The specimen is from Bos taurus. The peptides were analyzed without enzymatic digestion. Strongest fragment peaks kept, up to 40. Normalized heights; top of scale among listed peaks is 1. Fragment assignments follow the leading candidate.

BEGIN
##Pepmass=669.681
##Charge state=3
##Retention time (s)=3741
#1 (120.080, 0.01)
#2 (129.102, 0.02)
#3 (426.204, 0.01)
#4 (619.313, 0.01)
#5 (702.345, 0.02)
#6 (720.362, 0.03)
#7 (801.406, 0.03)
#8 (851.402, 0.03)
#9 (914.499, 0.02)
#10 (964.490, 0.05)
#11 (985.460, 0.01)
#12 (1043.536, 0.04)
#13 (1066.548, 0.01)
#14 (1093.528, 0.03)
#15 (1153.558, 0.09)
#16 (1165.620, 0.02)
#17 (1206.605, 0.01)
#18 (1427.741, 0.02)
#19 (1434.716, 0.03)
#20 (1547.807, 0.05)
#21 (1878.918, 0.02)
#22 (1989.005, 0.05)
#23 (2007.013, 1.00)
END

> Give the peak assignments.
y_6 (619.313); y_7 +T (720.362); y_8 +M (851.402); y_8++ (426.204); y_9 +I (964.490); y_10 +E (1093.528); y_11 +I (1206.605); y_13 +EV (1434.716); y_14 +I (1547.807); b_6 (702.345); b_7 +V (801.406); b_8 +I (914.499); b_9 +E (1043.536); y_1-H2O (129.102); precursor (2007.013)

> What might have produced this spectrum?
1. (-17.03)-QYGKIEVIEIMTDRGSGK | very strong, 99%

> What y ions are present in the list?
y6, y7, y8, y9, y10, y11, y13 and y14.

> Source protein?
Heterogeneous nuclear ribonucleoprotein A1 (HNRNPA1, P09867), residues 127 to 144; number of other genes with the same peptide: 3.

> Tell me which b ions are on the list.
b6, b7, b8 and b9.